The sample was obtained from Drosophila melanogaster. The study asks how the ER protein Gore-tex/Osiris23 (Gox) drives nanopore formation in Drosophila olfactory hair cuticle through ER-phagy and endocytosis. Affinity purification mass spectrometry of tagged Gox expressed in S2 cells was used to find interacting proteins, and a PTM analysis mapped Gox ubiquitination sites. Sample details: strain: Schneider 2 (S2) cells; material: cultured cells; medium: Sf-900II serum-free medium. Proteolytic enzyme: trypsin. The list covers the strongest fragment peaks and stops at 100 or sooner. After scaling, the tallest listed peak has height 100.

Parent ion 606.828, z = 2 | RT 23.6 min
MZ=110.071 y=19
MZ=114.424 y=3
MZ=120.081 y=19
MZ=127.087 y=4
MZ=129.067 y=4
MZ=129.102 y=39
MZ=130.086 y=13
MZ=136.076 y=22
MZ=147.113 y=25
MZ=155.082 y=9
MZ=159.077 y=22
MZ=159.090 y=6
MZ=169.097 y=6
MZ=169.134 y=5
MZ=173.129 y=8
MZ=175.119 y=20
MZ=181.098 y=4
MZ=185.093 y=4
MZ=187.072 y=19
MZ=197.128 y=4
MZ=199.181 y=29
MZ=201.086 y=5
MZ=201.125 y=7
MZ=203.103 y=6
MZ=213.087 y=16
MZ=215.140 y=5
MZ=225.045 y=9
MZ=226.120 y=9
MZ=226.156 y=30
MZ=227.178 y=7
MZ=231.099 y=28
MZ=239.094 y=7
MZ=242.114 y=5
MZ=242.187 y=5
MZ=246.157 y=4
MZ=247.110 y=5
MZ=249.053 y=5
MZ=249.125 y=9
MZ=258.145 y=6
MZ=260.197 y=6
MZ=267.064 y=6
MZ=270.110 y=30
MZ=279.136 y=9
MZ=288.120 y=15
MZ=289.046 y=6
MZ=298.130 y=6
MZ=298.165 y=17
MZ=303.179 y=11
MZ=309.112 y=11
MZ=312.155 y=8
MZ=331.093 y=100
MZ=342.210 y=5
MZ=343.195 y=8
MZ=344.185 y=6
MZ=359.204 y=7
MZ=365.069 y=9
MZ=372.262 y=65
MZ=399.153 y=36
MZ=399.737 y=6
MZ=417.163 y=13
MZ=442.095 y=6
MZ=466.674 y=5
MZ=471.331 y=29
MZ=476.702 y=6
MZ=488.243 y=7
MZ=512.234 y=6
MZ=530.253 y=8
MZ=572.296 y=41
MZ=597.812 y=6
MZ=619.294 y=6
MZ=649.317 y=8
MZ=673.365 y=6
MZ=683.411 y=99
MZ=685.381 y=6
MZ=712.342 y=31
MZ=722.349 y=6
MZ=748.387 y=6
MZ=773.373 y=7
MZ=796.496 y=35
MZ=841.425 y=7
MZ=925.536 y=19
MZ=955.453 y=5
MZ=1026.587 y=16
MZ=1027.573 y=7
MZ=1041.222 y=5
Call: DATELPDVPKK, near certain
Residues whose order the peaks leave open: D1-A2, P6-D7, P9-K10
Identified fragments: 683.411 y6, 372.262 y3, 129.102 y1-H2O, 399.153 b4-H2O, 796.496 y7, 270.110 b3-H2O, 471.331 y4, 147.113 y1, 159.077 a2, 925.536 y8, 187.072 b2, 1026.587 y9, 288.120 b3, 417.163 b4, 130.086 y1-NH3, 530.253 b5, 312.155 int. PDV, 344.185 int. TEL, 512.234 b5-H2O, 342.210 y6++